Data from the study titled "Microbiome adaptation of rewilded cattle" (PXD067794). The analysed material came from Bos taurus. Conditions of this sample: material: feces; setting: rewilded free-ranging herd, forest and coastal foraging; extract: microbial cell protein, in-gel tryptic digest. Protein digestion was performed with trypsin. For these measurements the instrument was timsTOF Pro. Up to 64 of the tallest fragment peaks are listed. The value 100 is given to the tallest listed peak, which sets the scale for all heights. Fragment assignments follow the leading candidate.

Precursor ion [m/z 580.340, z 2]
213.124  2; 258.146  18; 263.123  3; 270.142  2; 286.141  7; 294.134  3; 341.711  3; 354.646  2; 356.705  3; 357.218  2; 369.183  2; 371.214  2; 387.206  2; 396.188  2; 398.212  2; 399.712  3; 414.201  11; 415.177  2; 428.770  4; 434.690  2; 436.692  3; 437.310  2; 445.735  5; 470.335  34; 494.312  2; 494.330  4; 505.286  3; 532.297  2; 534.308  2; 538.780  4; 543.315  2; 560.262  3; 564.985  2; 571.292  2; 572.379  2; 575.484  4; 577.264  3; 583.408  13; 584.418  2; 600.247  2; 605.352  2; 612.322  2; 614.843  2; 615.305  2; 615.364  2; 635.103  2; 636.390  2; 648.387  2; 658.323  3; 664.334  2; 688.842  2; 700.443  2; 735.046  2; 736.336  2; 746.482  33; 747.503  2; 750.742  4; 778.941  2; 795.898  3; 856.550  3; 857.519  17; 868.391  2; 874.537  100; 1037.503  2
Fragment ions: 470.335 y4, 583.408 y5 +L, 746.482 y6 +Y, 874.537 y7 +Q, 494.312 y8^2 +I, 286.141 b2 +(cam)-DI, 414.201 b3 +Q, 577.264 b4 +Y, 857.519 y7-NH3, 396.188 b3-H2O, 258.146 a2, 437.310 LPLI internal
Candidate sequences: {"(cam)-DIQYLPLIK": "likely", "D(cam)IQYLPLIK": "long shot"}
Same sequence; the site is what is uncertain.
Source protein: Fibrinogen alpha chain (FGA, P02672)
Taxon: Bos taurus
Measured neutral mass: 1158.665 Da